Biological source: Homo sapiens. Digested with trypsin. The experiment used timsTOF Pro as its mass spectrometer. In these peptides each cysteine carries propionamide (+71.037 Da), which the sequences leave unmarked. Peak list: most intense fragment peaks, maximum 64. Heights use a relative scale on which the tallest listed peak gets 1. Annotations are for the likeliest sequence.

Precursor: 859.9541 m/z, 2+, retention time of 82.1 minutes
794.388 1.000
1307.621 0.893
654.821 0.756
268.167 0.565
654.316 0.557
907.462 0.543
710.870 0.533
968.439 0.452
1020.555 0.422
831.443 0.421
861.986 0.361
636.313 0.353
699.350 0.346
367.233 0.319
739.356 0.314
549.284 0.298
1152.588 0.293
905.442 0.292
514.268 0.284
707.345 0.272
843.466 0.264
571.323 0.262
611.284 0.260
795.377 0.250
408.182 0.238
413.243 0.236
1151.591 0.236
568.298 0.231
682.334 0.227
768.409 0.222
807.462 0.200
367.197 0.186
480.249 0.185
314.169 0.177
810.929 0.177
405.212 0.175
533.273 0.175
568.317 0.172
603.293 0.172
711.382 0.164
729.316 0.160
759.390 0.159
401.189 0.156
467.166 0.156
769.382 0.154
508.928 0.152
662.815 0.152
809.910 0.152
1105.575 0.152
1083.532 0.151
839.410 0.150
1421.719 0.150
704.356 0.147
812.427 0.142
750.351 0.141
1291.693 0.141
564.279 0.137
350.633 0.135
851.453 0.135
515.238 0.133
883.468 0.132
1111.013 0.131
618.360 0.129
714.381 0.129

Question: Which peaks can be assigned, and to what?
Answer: 549.284 (y4) | 636.313 (y5 +S) | 707.345 (y6 +A) | 794.388 (y7 +S) | 907.462 (y8 +L) | 1020.555 (y9 +L) | 1151.591 (y10 +M) | 710.870 (y13(2+) +PTA) | 568.317 (b6) | 699.350 (b7 +M) | 812.427 (b8 +L) | 843.466 (y8-CH4SO) | 603.293 (y11-NH3(2+)) | 759.390 (y14-NH3(2+)) | 480.249 (b5-NH3) | 682.334 (b7-NH3) | 1152.588 (b12-H2O) | 851.453 (prec-NH3(2+)) | 514.268 (int(PTAML))

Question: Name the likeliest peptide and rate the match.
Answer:
- IANPTAMLLSASNM(ox)LR, confident

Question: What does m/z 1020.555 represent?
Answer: You are looking at y9 at m/z 1020.555, which corresponds to the last 9 residues (LLSASNMLR), charge 1+.